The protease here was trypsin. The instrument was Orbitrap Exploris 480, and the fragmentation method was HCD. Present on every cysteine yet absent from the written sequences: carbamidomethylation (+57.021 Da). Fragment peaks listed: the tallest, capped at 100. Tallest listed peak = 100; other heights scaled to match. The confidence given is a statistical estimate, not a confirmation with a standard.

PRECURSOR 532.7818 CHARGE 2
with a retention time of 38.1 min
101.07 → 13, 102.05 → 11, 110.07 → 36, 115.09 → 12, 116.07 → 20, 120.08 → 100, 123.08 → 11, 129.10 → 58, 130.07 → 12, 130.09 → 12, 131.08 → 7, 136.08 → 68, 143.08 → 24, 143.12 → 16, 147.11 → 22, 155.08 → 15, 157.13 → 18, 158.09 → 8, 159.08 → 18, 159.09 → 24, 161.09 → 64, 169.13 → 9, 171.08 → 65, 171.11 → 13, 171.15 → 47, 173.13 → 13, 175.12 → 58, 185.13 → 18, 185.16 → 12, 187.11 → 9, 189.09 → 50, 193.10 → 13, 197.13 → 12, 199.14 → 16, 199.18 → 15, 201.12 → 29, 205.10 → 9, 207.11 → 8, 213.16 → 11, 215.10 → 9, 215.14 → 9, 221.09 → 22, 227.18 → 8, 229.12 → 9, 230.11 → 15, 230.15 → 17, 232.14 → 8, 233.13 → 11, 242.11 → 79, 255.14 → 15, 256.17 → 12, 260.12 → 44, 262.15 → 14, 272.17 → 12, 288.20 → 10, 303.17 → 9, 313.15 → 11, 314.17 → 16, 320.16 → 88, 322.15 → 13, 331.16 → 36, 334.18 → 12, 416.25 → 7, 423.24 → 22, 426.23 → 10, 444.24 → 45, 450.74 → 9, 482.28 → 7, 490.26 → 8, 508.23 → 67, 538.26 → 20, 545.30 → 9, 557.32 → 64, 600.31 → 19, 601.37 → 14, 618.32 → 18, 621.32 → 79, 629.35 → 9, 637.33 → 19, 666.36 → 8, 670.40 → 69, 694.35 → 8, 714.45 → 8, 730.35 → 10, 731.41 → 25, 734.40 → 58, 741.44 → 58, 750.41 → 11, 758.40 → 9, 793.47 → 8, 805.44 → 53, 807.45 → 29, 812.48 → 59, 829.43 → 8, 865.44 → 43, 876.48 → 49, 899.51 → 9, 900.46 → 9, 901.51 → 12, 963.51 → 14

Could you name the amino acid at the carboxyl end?
Arginine, i.e. R.

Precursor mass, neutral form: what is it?
By the relation M = (m/z − 1.00728) × 2, M is 1063.549 Da.

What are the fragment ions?
175.12 y1 +R | 322.15 y2 +M(+15.99) | 508.23 y3 +W | 621.32 y4 +L | 734.40 y5 +L | 805.44 y6 +A | 876.48 y7 +A | 963.51 y8 +S | 189.09 b2 +TS | 260.12 b3 +A | 331.16 b4 +A | 158.09 y1-NH3 | 444.24 y3-CH4SO | 557.32 y4-CH4SO | 670.40 y5-CH4SO | 741.44 y6-CH4SO | 812.48 y7-CH4SO | 899.51 y8-CH4SO | 171.08 b2-H2O | 242.11 b3-H2O | 313.15 b4-H2O | 426.23 b5-H2O | 161.09 a2 | 303.17 a4 | 230.11 internal-SAA | 256.17 internal-AAL | 159.09 W immonium

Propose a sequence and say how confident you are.
TSAALLWM(+15.99)R
P(correct): 0.99

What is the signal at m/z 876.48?
You are looking at y7 at m/z 876.48, which corresponds to the last 7 residues (AALLWMR), charge 1+.